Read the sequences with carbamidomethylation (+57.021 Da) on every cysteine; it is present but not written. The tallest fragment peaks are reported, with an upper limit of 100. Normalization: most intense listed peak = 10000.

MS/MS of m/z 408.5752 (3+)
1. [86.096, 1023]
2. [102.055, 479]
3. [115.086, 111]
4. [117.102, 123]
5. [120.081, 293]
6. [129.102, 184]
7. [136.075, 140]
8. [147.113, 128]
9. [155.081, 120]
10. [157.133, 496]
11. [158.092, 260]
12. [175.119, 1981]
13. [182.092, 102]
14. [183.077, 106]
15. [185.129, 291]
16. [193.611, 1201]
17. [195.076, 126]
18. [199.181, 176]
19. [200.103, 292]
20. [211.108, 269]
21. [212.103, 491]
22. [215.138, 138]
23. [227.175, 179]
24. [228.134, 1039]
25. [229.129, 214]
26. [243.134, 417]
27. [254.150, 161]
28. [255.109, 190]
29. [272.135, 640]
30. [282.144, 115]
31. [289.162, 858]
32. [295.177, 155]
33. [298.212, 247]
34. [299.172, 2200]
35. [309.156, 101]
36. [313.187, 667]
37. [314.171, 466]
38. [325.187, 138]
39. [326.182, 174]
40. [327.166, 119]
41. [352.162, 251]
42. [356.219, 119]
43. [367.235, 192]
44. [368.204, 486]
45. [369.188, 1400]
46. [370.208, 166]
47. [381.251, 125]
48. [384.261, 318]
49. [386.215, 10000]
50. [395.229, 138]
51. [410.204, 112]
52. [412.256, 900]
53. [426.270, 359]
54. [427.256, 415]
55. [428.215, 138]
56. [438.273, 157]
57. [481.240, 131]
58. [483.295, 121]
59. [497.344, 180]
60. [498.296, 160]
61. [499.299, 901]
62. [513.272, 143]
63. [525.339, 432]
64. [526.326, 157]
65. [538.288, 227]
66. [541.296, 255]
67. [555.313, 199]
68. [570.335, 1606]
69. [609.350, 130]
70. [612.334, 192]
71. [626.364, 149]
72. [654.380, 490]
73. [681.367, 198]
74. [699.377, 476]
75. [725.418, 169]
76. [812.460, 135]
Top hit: VQALLEALPNR [99%]
Modifications: none
Monoisotopic mass: 1222.7034 Da
Cleavages seen: 9 of 10
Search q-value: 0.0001
Precursor neutral mass: 1222.704 Da
Interpreted peaks: 86.096 is immonium L/I | 102.055 is immonium E | 157.133 is internal AL-CO | 158.092 is y1-NH3 | 175.119 is y1 | 185.129 is internal AL | 193.611 is y3(2+) | 199.181 is internal LL-CO | 200.103 is internal QA | 211.108 is b2-NH3 | 212.103 is internal PN | 215.138 is internal LE-CO | 227.175 is internal LL | 228.134 is b2 | 243.134 is internal LE | 272.135 is y2-NH3 | 282.144 is b3-NH3 | 289.162 is y2 | 298.212 is internal ALL | 299.172 is b3 | 313.187 is internal QAL | 314.171 is internal LEA | 325.187 is internal LPN | 356.219 is internal LLE | 368.204 is y3-H2O | 369.188 is y3-NH3 | 384.261 is a4 | 386.215 is y3 | 395.229 is b4-NH3 | 412.256 is b4 | 426.270 is internal QALL | 427.256 is internal ALLE | 497.344 is a5 | 499.299 is y4 | 525.339 is b5 | 570.335 is y5 | 654.380 is b6 | 681.367 is y6-H2O | 699.377 is y6 | 725.418 is b7 | 812.460 is y7

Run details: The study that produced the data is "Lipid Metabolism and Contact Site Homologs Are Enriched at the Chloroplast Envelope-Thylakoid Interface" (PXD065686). The sample was sourced from Lathyrus oleraceus. Sample details: material: chloroplast membrane fraction; extract: sucrose gradient membrane fraction, in-gel tryptic digest. Digestion protease: trypsin. Spectra from Orbitrap Eclipse.